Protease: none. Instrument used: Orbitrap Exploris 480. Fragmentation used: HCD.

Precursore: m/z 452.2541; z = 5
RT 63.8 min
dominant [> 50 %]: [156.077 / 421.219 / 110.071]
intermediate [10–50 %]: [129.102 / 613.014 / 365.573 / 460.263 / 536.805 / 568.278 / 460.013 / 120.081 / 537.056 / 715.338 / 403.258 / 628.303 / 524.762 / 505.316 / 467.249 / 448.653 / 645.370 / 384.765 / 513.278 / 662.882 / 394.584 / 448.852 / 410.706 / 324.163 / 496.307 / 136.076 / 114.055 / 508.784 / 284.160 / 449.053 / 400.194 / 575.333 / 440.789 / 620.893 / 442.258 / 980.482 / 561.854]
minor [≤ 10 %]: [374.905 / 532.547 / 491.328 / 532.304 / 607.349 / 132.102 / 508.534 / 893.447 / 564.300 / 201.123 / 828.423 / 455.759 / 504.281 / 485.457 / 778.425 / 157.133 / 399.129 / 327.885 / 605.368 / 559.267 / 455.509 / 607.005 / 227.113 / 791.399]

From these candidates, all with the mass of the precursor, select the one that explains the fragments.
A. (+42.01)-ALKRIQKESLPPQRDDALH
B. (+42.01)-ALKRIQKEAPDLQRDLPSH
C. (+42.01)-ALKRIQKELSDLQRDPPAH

Pick C, (+42.01)-ALKRIQKELSDLQRDPPAH. How many b and y ions does each candidate match? 6 for A, 5 for B and 18 for C.

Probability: 99%
Annotation: y1 = 156.08; y2 = 227.11; y3 = 324.16; y4 = 421.22; y7^2 = 410.71; y8^2 = 467.25; y9^2 = 524.76; y10^2 = 568.28; b1 = 114.06; b7^2 = 440.79; b8^2 = 505.32; b9^2 = 561.85; b9^3 = 374.91; b10^2 = 605.37; b11^2 = 662.88; b11^3 = 442.26; b15^3 = 613.01; b16^3 = 645.37; y10-18^2 = 559.27; b8-18^2 = 496.31; prec-18^5 = 448.65; prec-17^5 = 448.85; internal-LS = 201.12; internal-QRD = 400.19; internal-DLQR = 513.28; Imm-H = 110.07; prec-17^5 iso1 = 449.05